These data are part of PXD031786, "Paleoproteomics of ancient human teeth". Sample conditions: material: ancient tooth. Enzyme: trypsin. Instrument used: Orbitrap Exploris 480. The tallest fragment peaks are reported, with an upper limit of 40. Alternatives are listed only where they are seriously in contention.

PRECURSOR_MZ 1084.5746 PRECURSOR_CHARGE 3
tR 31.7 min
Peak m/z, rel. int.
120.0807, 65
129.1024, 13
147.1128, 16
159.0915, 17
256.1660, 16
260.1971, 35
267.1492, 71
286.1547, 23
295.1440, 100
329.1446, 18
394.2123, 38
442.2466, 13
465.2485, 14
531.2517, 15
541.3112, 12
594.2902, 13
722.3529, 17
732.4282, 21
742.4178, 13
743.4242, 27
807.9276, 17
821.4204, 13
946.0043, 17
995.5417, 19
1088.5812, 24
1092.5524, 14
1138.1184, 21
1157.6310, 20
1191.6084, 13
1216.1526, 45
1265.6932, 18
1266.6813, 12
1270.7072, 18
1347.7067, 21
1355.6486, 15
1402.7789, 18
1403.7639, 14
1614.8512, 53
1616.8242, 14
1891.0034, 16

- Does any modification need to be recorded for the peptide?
  No modifications to list.

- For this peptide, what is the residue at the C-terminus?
  Lysine, symbol K.

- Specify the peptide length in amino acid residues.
  28 amino acid residues.

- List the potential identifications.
  FFVAEQVGVVWVYLPDGSRLEQPFLDLK
Est. probability: 99%
Could also be: none in contention

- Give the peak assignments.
  120.0807 immonium F, 129.1024 y1-H2O, 147.1128 y1, 159.0915 immonium W, 256.1660 int VGV, 260.1971 y2, 267.1492 a2, 286.1547 int VW, 295.1440 b2, 329.1446 int AEQ, 394.2123 b3, 442.2466 int GVVW, 465.2485 b4, 594.2902 b5, 722.3529 b6, 732.4282 y6, 807.9276 y14++, 821.4204 b7, 946.0043 y16++, 995.5417 y17++, 1088.5812 y18++, 1138.1184 y19++, 1216.1526 y21++, 1265.6932 y22++, 1402.7789 y12, 1614.8512 y14, 1891.0034 y16

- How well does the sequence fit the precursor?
  Compared with the calculated m/z (1084.5762), the error amounts to -1.4 ppm.